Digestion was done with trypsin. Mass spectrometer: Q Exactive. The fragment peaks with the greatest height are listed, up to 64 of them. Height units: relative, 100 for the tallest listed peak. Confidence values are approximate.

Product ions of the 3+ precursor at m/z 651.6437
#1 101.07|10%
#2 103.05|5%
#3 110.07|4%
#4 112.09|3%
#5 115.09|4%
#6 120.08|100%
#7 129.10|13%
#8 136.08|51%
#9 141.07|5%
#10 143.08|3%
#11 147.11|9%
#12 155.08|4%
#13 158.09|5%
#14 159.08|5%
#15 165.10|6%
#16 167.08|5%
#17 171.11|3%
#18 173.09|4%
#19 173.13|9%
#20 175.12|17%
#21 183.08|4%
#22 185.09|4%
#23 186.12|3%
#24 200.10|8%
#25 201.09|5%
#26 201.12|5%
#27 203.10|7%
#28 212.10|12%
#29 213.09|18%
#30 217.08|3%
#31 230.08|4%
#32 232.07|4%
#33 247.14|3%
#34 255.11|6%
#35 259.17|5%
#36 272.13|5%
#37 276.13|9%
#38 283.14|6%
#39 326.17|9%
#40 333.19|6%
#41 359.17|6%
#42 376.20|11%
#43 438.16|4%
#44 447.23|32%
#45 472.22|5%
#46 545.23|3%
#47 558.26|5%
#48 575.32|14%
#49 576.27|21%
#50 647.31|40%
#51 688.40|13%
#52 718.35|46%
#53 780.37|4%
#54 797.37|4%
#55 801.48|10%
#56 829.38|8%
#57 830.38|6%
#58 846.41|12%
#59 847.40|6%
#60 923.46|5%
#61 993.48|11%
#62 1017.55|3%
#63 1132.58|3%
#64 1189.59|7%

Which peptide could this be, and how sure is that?
* GTAQNPDIYFQAAEASNR [confident]

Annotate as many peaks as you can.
[(175.12, "y1"), (376.20, "y3"), (447.23, "y4"), (576.27, "y5"), (647.31, "y6"), (718.35, "y7"), (846.41, "y8"), (993.48, "y9"), (159.08, "b2"), (472.22, "b5"), (797.37, "b8"), (158.09, "y1-NH3"), (272.13, "y2-NH3"), (359.17, "y3-NH3"), (558.26, "y5-H2O"), (829.38, "y8-NH3"), (141.07, "b2-H2O"), (212.10, "b3-H2O"), (115.09, "internal-AA-CO"), (143.08, "internal-AA"), (155.08, "internal-TA-H2O"), (173.09, "internal-TA"), (183.08, "internal-AE-H2O"), (185.09, "internal-PD-CO"), (200.10, "internal-AQ"), (201.09, "internal-AE"), (213.09, "internal-PD"), (276.13, "internal-FQ"), (326.17, "internal-PDI"), (101.07, "imm. Q"), (112.09, "imm. R-NH3"), (120.08, "imm. F"), (136.08, "imm. Y")]
Likely also present: IGDSELILETGR (2+, m/z 651.85): b2 171.11, y3 333.19, y5 575.32, y6 688.40, y9 1017.55